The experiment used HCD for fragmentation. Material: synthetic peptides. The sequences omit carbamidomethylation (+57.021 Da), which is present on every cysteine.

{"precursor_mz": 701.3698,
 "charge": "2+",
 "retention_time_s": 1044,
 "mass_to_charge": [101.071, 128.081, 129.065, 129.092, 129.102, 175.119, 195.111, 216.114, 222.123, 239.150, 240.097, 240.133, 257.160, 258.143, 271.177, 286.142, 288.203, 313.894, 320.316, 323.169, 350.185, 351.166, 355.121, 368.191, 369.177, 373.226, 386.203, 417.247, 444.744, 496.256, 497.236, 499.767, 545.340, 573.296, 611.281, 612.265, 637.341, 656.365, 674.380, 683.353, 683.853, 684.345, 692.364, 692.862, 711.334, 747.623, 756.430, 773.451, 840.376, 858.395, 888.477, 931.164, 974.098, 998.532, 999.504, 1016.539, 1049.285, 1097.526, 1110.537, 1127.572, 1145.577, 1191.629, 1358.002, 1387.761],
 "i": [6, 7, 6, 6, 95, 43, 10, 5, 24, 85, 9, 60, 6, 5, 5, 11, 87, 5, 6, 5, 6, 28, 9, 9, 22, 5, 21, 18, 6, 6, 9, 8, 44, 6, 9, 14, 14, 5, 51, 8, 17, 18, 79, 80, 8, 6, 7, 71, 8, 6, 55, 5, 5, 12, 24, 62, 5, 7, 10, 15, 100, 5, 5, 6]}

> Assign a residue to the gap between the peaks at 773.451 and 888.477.
Gap: 115.026 | Match: aspartate (D) | Residue mass: 115.027

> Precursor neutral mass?
1400.725 Da = 2 × (m/z − 1.00728).

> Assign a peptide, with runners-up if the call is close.
QKEQDVEKELR - very high, 99%

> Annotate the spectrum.
1145.577 y9, 288.203 y2, 239.150 b2-H2O, 692.862 prec-NH3^2+, 692.364 prec-H2O^2+, 773.451 y6, 1016.539 y8, 240.133 b2-NH3, 888.477 y7, 674.380 y5, 545.340 y4, 175.119 y1, 999.504 y8-NH3, 369.177 b3-NH3, 386.203 b3, 417.247 y3, 1127.572 y9-H2O, 612.265 b5-NH3, 637.341 y10^2+, 998.532 y8-H2O, 497.236 b4-NH3, 368.191 b3-H2O, 611.281 b5-H2O, 499.767 y8-H2O^2+, 840.376 b7-NH3, 711.334 b6-NH3, 756.430 y6-NH3, 101.071 a1, 496.256 b4-H2O, 257.160 b2, 444.744 y7^2+, 573.296 y9^2+, 258.143 internal KE, 271.177 y2-NH3, 656.365 y5-H2O

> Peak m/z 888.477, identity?
The ion y7 accounts for m/z 888.477: the last 7 residues (DVEKELR), charge 1+.

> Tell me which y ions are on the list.
y1, y2, y3, y4, y5, y6, y7, y8, y9 and y10.